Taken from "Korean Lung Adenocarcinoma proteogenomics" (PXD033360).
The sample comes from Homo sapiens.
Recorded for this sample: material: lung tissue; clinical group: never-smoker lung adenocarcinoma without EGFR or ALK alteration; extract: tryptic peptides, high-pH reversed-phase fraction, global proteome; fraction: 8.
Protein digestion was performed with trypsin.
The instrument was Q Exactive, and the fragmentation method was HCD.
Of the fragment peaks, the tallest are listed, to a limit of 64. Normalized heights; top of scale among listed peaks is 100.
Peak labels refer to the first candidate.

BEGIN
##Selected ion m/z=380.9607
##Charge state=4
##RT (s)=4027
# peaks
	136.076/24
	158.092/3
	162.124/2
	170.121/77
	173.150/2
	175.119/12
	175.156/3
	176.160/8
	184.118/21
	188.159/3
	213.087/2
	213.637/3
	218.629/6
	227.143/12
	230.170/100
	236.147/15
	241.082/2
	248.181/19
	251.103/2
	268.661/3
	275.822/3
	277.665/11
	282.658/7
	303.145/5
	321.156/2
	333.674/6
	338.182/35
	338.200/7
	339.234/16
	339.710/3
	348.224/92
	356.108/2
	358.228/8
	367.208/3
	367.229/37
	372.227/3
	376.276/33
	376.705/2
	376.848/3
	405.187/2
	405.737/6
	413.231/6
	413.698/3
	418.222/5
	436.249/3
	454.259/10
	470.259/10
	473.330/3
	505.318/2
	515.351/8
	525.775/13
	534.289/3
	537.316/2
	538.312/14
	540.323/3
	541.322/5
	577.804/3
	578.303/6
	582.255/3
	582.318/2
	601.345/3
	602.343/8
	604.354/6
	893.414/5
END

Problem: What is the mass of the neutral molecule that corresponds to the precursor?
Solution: 1519.814 Da, i.e. (m/z − 1.00728) × 4.

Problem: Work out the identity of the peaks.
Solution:
ion	m/z
imm(Y)	136.076
b1²⁺	184.118
b2-H2O²⁺	218.629
intact tag	230.170
b3-H2O²⁺	282.658
a1	339.234
y3-NH3²⁺	339.710
y3²⁺	348.224
b1	367.229
y1	376.276
precursor-NH3⁴⁺	376.705
b5-NH3²⁺	405.187
y4²⁺	405.737
b5²⁺	413.698
b2-H2O	436.249
b2	454.259
y5²⁺	470.259
y2-NH3	515.351
y6-NH3²⁺	525.775
y6²⁺	534.289
y7²⁺	577.804
b3	582.318

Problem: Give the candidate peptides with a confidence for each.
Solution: (tmt)-HSQEDYRK(tmt)
Estimated confidence: 99%

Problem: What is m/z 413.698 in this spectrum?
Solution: Peak m/z 413.698 -> b5²⁺: the first 5 residues (HSQED), charge 2+.